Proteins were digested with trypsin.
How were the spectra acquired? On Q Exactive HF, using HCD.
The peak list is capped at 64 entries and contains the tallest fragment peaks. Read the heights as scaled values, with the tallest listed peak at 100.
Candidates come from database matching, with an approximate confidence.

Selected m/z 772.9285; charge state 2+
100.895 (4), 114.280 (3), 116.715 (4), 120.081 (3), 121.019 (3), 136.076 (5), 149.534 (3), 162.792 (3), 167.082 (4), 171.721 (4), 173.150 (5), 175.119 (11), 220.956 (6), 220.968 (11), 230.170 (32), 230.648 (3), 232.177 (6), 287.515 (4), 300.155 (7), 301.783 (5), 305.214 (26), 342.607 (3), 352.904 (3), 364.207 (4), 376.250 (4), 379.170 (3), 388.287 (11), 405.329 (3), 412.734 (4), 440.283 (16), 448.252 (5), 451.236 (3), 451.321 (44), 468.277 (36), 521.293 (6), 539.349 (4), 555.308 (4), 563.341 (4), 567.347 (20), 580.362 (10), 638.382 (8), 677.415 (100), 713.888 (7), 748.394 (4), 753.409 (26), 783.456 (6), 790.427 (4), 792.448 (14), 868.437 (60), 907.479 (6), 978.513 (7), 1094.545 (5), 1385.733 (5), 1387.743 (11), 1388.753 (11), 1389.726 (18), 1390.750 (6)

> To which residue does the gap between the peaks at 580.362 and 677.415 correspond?
The match is proline (P): gap 97.053, residue mass 97.053.

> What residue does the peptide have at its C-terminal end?
Lysine (K).

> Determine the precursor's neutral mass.
The neutral mass is 1543.842 Da, from (m/z − 1.00728) × 2.

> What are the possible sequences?
[+304.2071]-YVADDPEK[+304.2071], probability 99%

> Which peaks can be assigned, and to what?
451.32: y1, 580.36: y2, 677.42: y3, 792.45: y4, 907.48: y5, 978.51: y6, 468.28: b1, 567.35: b2, 638.38: b3, 753.41: b4, 868.44: b5, 1094.55: b7, 563.34: y2-NH3, 440.28: a1, 539.35: a2, 136.08: immonium Y, 305.21: tag ion

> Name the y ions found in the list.
y1, y2, y3, y4, y5 and y6.

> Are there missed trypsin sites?
No, none.

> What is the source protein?
Acyl-coenzyme A oxidase 2, peroxisomal (ACX2, O65201), residues 121 to 128 (shared; other genes: 1).

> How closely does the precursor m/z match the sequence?
We calculate m/z 772.9262, so the error is +2.9 ppm.